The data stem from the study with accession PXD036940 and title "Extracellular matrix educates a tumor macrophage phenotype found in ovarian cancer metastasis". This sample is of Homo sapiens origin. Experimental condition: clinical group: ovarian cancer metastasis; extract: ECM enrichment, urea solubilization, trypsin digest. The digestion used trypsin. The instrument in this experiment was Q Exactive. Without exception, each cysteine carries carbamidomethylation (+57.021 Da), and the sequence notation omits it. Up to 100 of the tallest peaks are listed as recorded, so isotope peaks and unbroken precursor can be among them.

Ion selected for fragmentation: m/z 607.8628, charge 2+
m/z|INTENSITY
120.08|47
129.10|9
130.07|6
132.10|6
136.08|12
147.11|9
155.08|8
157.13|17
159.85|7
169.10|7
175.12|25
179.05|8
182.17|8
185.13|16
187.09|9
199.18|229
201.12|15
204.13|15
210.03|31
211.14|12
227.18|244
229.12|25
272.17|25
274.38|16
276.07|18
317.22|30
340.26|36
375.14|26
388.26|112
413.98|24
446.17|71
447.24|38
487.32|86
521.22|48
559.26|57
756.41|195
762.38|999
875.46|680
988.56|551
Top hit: LLLICDVALGK
Posterior probability: 0.99
Chemical formula: C55H99N13O15S | Monoisotopic mass: 1213.7104 Da | Intensity explained: 83% | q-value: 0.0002 | From protein: Protein mono-ADP-ribosyltransferase PARP4 (PARP4, Q9UKK3) | Residues: 499-509 | Species: Homo sapiens | Order not shown by the fragments: C5-D6
Fragment matches:
762.38  y7
875.46  y8
988.56  y9
227.18  b2
199.18  a2
388.26  y4
487.32  y5
446.17  int CDVA
340.26  b3
317.22  y3
276.07  int CD
157.13  int AL-28
185.13  int AL
204.13  y2
147.11  y1
129.10  y1-18